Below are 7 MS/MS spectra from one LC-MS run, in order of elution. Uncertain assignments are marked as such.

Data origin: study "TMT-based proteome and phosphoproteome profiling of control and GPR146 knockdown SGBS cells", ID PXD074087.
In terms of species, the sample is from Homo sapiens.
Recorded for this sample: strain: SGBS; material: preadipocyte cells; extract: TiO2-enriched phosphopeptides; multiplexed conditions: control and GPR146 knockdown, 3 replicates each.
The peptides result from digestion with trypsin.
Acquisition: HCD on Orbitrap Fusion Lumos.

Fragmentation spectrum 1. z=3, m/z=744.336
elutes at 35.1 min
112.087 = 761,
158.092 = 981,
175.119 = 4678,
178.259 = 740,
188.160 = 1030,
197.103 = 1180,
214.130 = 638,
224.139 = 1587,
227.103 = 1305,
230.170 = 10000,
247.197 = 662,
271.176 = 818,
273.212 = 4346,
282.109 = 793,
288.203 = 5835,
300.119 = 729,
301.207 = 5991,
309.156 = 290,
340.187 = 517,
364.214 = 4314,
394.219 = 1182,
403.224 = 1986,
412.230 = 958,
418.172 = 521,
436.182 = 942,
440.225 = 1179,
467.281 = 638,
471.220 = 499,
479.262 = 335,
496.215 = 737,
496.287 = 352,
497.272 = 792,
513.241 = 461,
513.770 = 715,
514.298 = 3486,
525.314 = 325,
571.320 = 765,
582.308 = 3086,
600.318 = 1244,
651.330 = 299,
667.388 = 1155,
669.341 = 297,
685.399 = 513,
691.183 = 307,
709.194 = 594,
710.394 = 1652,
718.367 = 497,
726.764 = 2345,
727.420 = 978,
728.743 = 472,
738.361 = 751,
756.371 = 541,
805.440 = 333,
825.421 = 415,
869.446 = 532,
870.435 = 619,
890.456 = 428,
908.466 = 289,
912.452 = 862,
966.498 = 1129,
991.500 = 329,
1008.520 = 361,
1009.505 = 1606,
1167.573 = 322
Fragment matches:
* 112.087 = Imm-R-NH3
* 158.092 = y1-NH3
* 175.119 = y1
* 214.130 = int(GR)
* 227.103 = int(PE)
* 230.170 = tag ion
* 271.176 = y2-NH3
* 273.212 = a1
* 282.109 = int(PSD-H2O)
* 288.203 = y2
* 300.119 = int(PSD)
* 301.207 = b1
* 340.187 = int(PEL)
* 364.214 = y6^2
* 440.225 = int(GRPE)
* 467.281 = b3-H2O
* 496.287 = y4-H2O
* 497.272 = y4-NH3
* 513.241 = int(PSDGR)
* 513.770 = y9^2
* 514.298 = y4
* 582.308 = b4-H2O
* 600.318 = b4
* 669.341 = b5-H3PO4
* 710.394 = y6-NH3
* 727.420 = y6
* 756.371 = b6-H3PO4
* 825.421 = y7-NH3
* 912.452 = y8-NH3
* 1008.520 = y9-H2O
* 1009.505 = y9-NH3
Proposed peptide: [TMT6plex]-APSDS[Phospho]SLGT[Phospho]PSDGRPELR (uncertain); alternatively [TMT6plex]-APSDSS[Phospho]LGT[Phospho]PSDGRPELR (outside chance); alternatively [TMT6plex]-APSDS[Phospho]S[Phospho]LGTPSDGRPELR (outside chance)
These differ only in where the modification sits.
Organism: Homo sapiens

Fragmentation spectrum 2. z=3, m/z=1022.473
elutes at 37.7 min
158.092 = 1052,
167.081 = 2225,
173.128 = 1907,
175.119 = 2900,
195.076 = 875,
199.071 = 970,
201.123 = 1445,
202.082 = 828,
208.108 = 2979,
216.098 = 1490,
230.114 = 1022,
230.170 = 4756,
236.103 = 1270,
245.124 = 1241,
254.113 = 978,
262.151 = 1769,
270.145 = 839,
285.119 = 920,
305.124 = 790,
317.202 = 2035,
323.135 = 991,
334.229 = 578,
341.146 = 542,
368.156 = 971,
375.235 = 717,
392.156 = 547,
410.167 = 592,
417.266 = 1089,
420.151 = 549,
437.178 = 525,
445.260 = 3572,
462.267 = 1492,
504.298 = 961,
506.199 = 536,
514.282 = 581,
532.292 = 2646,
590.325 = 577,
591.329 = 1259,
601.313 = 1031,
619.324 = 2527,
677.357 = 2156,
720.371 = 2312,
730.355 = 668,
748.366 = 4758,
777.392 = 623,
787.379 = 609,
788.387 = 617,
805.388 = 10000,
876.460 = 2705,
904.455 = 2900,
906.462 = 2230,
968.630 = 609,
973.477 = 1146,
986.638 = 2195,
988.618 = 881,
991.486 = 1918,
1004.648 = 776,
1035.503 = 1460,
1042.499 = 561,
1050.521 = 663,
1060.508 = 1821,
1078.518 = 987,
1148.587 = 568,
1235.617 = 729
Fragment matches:
* 158.092 = y1-NH3
* 173.128 = int(SL-CO)
* 175.119 = y1
* 201.123 = int(SL)
* 202.082 = int(SN)
* 216.098 = int(QS)
* 230.114 = int(TQ)
* 230.170 = tag ion
* 245.124 = y2-NH3
* 262.151 = y2
* 317.202 = b1
* 375.235 = y3
* 417.266 = a2
* 445.260 = b2
* 462.267 = y4
* 504.298 = a3
* 514.282 = b3-H2O
* 532.292 = b3
* 590.325 = y5
* 591.329 = a4
* 601.313 = b4-H2O
* 619.324 = b4
* 677.357 = y6
* 720.371 = a5
* 730.355 = b5-H2O
* 748.366 = b5
* 777.392 = a6
* 787.379 = b6-H2O
* 788.387 = y7-NH3
* 805.388 = b6
* 876.460 = a7
* 904.455 = b7
* 906.462 = y8
* 973.477 = b8-H2O
* 991.486 = b8
* 1035.503 = y9
* 1050.521 = a9
* 1060.508 = b9-H2O
* 1078.518 = b9
* 1148.587 = y10
* 1235.617 = y11
Proposed peptide: [TMT6plex]-SQSSEGVSSLSSS[Phospho]PSNSLETQSQSLSR (uncertain); alternatively [TMT6plex]-SQSSEGVSSLS[Phospho]SSPSNSLETQSQSLSR (outside chance); alternatively [TMT6plex]-SQSSEGVSSLSS[Phospho]SPSNSLETQSQSLSR (outside chance); alternatively [TMT6plex]-SQSSEGVSSLSSSPS[Phospho]NSLETQSQSLSR (outside chance)
These differ only in where the modification sits.
Organism: Homo sapiens

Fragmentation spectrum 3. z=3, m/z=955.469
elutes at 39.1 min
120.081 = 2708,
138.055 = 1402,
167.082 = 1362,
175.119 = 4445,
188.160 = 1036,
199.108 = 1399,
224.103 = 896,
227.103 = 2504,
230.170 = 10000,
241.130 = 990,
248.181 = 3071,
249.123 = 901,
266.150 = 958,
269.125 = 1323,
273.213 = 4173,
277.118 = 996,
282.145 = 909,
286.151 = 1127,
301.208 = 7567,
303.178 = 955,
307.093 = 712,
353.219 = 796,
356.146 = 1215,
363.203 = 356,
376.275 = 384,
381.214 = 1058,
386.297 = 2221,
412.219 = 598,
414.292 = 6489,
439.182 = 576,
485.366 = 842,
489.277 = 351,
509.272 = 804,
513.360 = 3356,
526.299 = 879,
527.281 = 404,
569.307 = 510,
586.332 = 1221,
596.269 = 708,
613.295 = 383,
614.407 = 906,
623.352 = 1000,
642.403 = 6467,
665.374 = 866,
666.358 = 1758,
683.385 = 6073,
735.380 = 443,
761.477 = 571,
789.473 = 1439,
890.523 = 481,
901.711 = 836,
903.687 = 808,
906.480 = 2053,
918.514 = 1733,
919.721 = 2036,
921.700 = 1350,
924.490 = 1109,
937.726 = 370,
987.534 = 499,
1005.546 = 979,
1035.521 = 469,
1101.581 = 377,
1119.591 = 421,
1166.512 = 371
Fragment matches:
* 120.081 = Imm-F
* 175.119 = y1
* 199.108 = int(PE-CO)
* 227.103 = int(PE)
* 230.170 = tag ion
* 249.123 = int(EF-CO)
* 273.213 = a1
* 277.118 = int(EF)
* 282.145 = int(PPS)
* 286.151 = y2-NH3
* 301.208 = b1
* 303.178 = y2
* 356.146 = int(PEE)
* 381.214 = int(PPSV)
* 386.297 = a2
* 412.219 = int(PSVQ)
* 414.292 = b2
* 485.366 = a3
* 489.277 = y4
* 509.272 = int(PPSVQ)
* 513.360 = b3
* 569.307 = y5-NH3
* 586.332 = y5
* 613.295 = int(PEETR)
* 614.407 = a4
* 642.403 = b4
* 665.374 = y6-H2O
* 666.358 = y6-NH3
* 683.385 = y6
* 761.477 = a5
* 789.473 = b5
* 890.523 = a6
* 906.480 = y9-H3PO4
* 918.514 = b6
* 987.534 = b7-H2O
* 1005.546 = b7
* 1035.521 = y10-H3PO4
* 1101.581 = b8-H2O
* 1119.591 = b8
Proposed peptide: [TMT6plex]-ALVEFESNPEETREPGS[Phospho]PPSVQR (probable)
Organism: Homo sapiens

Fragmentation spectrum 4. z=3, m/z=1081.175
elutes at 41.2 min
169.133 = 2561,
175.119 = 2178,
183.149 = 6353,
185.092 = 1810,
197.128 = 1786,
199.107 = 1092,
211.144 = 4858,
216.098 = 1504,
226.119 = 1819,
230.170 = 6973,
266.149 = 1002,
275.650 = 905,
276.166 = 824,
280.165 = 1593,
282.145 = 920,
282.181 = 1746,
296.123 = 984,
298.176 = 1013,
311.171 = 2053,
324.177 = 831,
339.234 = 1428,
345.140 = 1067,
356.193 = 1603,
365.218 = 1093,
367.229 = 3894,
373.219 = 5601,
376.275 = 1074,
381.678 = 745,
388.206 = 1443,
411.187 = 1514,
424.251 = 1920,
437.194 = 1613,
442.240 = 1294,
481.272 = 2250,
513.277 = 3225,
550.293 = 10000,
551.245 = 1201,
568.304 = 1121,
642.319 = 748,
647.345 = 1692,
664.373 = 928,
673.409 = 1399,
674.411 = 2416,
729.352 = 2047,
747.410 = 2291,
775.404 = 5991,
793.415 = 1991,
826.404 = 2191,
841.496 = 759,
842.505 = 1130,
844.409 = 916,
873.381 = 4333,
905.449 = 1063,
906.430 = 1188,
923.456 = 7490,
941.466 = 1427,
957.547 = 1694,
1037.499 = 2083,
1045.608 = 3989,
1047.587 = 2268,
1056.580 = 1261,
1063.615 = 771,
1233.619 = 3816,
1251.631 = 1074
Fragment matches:
* 169.133 = int(PV-CO)
* 175.119 = y1
* 183.149 = int(PL-CO)
* 185.092 = int(PS)
* 197.128 = int(PV)
* 199.107 = int(TP)
* 211.144 = int(PL)
* 216.098 = int(SQ)
* 226.119 = int(PQ)
* 230.170 = tag ion
* 275.650 = b4-H3PO4^2
* 276.166 = y2
* 280.165 = int(PLS-H2O)
* 282.145 = int(PPS)
* 282.181 = int(PLA)
* 298.176 = int(PLS)
* 311.171 = int(PVN)
* 324.177 = b5-H3PO4^2
* 339.234 = a1
* 345.140 = int(SQE)
* 356.193 = y3-NH3
* 367.229 = b1
* 373.219 = y3
* 388.206 = b6-H3PO4^2
* 411.187 = int(PPSE)
* 424.251 = b2
* 437.194 = b6^2
* 442.240 = y4-H3PO4
* 481.272 = b3
* 513.277 = y5-H3PO4
* 550.293 = b4-H3PO4
* 642.319 = y6-H3PO4
* 647.345 = b5-H3PO4
* 729.352 = y7-H3PO4
* 775.404 = b6-H3PO4
* 826.404 = y8-H3PO4
* 873.381 = b6
* 923.456 = y9-H3PO4
* 1037.499 = y10-H3PO4
* 1056.580 = b9-H3PO4
* 1233.619 = y12-H3PO4
Proposed peptide: [TMT6plex]-HGGS[Phospho]PQPLATTPLSQEPVNPPSEAS[Phospho]PTR (secure)
Organism: Homo sapiens

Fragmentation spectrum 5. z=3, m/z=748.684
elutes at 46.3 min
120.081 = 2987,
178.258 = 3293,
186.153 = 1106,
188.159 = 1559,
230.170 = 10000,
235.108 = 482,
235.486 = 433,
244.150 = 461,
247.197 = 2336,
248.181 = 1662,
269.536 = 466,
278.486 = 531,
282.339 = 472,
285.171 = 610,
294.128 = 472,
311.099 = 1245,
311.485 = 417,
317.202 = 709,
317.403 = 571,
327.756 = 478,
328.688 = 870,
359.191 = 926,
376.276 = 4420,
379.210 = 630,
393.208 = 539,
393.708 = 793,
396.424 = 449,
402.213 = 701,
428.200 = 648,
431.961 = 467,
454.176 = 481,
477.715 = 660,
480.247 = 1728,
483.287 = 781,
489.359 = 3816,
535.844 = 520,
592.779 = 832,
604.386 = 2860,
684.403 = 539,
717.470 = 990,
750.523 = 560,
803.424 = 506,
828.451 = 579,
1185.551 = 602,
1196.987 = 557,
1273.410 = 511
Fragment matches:
* 120.081 = Imm-F
* 230.170 = tag ion
* 285.171 = b3-H3PO4^2
* 328.688 = b4-H3PO4^2
* 376.276 = y1
* 393.208 = b5-H3PO4^2
* 477.715 = b6^2
* 483.287 = b2-NH3
* 489.359 = y2
* 604.386 = y3
* 717.470 = y4
Proposed peptide: [TMT6plex]-RNS[Phospho]SEAS[Phospho]SGDFLDLK[TMT6plex] (uncertain); alternatively [TMT6plex]-RNS[Phospho]SEASS[Phospho]GDFLDLK[TMT6plex] (uncertain); alternatively [TMT6plex]-RNSS[Phospho]EAS[Phospho]SGDFLDLK[TMT6plex] (outside chance); alternatively [TMT6plex]-RNSS[Phospho]EASS[Phospho]GDFLDLK[TMT6plex] (outside chance)
These differ only in where the modification sits.
Organism: Homo sapiens

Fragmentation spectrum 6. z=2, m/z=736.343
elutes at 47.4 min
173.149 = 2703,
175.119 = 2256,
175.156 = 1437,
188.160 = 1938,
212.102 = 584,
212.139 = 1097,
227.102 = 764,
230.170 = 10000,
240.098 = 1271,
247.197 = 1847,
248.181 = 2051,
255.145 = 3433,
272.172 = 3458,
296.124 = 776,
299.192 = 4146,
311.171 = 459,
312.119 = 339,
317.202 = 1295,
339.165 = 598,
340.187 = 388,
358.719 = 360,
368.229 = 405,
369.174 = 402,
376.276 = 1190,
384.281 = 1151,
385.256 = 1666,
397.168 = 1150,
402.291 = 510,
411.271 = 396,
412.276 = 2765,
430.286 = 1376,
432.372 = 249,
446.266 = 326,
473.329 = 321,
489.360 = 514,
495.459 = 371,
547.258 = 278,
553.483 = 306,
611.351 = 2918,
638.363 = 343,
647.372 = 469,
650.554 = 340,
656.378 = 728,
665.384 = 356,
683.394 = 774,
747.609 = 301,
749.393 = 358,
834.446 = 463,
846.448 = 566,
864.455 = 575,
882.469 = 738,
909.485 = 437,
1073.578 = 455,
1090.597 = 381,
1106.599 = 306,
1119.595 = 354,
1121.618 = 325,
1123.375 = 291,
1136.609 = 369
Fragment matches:
* 175.119 = y1
* 230.170 = tag ion
* 255.145 = y2-NH3
* 272.172 = y2
* 340.187 = int(PEL)
* 368.229 = y3-NH3
* 369.174 = a1
* 385.256 = y3
* 397.168 = b1
* 412.276 = b2-H3PO4
* 611.351 = y5
* 864.455 = y8-H3PO4
Proposed peptide: [TMT6plex]-S[Phospho]LPSS[Phospho]PELPR (favoured); alternatively [TMT6plex]-S[Phospho]LPS[Phospho]SPELPR (outside chance)
These differ only in where the modification sits.
Organism: Homo sapiens

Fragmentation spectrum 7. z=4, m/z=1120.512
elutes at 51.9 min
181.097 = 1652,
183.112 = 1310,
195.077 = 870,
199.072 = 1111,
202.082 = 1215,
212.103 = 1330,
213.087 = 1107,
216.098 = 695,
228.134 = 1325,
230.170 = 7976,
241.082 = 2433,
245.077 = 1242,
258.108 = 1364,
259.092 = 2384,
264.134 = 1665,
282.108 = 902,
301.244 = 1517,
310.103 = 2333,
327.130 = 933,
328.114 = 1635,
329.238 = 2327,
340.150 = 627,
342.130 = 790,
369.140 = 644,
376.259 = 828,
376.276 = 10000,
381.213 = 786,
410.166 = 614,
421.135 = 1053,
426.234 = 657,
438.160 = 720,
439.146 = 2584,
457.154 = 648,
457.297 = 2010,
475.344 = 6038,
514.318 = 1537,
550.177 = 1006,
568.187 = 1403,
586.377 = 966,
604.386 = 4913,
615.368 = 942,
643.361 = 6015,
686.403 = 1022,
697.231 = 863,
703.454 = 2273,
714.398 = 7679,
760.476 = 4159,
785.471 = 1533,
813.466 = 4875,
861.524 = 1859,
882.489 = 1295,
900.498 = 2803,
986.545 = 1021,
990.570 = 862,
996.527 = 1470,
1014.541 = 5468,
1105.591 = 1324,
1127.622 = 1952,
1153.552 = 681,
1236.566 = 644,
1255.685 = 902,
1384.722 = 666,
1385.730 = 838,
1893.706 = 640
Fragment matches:
* 202.082 = int(SN)
* 228.134 = int(NI)
* 230.170 = tag ion
* 241.082 = int(EE-H2O)
* 245.077 = int(DE)
* 258.108 = int(QE)
* 259.092 = int(EE)
* 301.244 = a1
* 329.238 = b1
* 376.276 = y1
* 426.234 = int(PTVQ)
* 457.297 = b2
* 475.344 = y2
* 514.318 = b3
* 586.377 = y3-H2O
* 604.386 = y3
* 615.368 = a4
* 643.361 = b4
* 686.403 = a5
* 703.454 = y4
* 714.398 = b5
* 760.476 = y5
* 785.471 = a6
* 813.466 = b6
* 861.524 = y6
* 882.489 = b7-H2O
* 900.498 = b7
* 986.545 = a8
* 990.570 = y7
* 996.527 = b8-H2O
* 1014.541 = b8
* 1105.591 = y8
* 1127.622 = b9
* 1255.685 = b10
* 1384.722 = b11
* 1385.730 = b11 13C
Proposed peptide: [TMT6plex]-VQGEAVSNIQENT[Phospho]QT[Phospho]PTVQEESEEEEVDETGVEVK[TMT6plex] (outside chance); alternatively [TMT6plex]-VQGEAVSNIQENTQT[Phospho]PTVQEES[Phospho]EEEEVDETGVEVK[TMT6plex] (outside chance); alternatively [TMT6plex]-VQGEAVSNIQENTQT[Phospho]PT[Phospho]VQEESEEEEVDETGVEVK[TMT6plex] (outside chance); alternatively [TMT6plex]-VQGEAVSNIQENT[Phospho]QTPTVQEES[Phospho]EEEEVDETGVEVK[TMT6plex] (outside chance)
These differ only in where the modification sits.
Organism: Homo sapiens